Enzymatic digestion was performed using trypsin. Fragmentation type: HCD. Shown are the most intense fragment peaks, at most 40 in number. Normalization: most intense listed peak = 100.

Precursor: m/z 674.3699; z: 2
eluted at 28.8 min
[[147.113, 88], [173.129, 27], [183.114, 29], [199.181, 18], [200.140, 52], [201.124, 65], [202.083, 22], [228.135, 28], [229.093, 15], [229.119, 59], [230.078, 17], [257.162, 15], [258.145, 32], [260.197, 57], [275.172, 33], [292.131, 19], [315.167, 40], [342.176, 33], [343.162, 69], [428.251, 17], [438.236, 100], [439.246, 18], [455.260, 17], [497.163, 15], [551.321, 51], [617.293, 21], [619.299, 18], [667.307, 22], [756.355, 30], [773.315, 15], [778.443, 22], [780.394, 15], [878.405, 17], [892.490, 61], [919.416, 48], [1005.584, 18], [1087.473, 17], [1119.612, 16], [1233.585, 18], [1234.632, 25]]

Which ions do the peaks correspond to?
- y1, 147.113
- y2, 275.172
- y3, 438.236
- y4, 551.321
- y6, 778.443
- y7, 892.490
- y8, 1005.584
- y9, 1119.612
- y10, 1234.632
- b2, 229.119
- b3, 343.162
- y2-H2O, 257.162
- y2-NH3, 258.145
- b6-NH3, 667.307
- b7-NH3, 780.394
- a2, 201.124
- a3, 315.167
- int. NL-CO, 200.140
- int. DN-CO, 202.083
- int. NL, 228.135
- int. NN, 229.093
- int. DN, 230.078
- int. YQ, 292.131
- int. NLN, 342.176
- int. LNNI, 455.260

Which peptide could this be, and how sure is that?
LDNLNNIIYQK (99%)